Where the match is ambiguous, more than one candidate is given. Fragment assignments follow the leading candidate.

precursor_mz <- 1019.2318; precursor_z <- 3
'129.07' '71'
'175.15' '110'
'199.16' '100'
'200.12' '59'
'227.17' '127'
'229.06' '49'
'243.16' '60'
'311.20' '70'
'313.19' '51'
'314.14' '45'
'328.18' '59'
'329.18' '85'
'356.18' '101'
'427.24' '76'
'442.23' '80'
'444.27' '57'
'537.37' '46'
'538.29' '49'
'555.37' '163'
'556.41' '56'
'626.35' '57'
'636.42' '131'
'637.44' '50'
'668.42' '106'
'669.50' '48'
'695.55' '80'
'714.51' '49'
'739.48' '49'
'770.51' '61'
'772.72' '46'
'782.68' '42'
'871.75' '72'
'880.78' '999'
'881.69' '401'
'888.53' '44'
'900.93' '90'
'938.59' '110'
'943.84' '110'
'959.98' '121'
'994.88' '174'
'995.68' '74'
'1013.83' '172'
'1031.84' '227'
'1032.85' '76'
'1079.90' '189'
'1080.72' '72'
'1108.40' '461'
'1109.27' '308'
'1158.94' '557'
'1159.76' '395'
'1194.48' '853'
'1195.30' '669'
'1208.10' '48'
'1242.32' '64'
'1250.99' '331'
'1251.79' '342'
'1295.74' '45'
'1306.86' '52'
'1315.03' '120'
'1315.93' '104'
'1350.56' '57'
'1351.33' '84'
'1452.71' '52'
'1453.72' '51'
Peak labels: {"175.15": "y1 +R", "636.42": "y5", "782.68": "y13^2+", "880.78": "y15^2+ +PV", "994.88": "y17^2+ +ID", "1079.90": "y19^2+ +GI", "1108.40": "y20^2+ +G", "1158.94": "y21^2+ +T", "1194.48": "y22^2+ +A", "1250.99": "y23^2+ +I", "1315.03": "y24^2+ +Q", "900.93": "y25^3+ +A", "943.84": "y26^3+ +E", "227.17": "b2 +LL", "356.18": "b3 +E", "427.24": "b4 +A", "555.37": "b5 +Q", "668.42": "b6 +I", "739.48": "b7 +A", "1295.74": "b13", "538.29": "b5-17", "199.16": "a2", "328.18": "a3", "556.41": "b5 isotope", "637.44": "y5 isotope", "669.50": "b6 isotope"}
Likeliest peptide: LLEAQIATGGIIDPVHSHRVPVDVAYKR isolated at M+1 (15%); or LLEAQIATGGIIDPVHSHR(cit)VPVDVAYKR (10%)

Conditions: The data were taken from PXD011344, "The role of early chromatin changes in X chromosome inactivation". The sample was prepared from Mus musculus. The protease here was trypsin. The fragmentation method was HCD, and the measurements were made on Orbitrap Fusion. The fragment scans are low resolution (about ±0.5 m/z).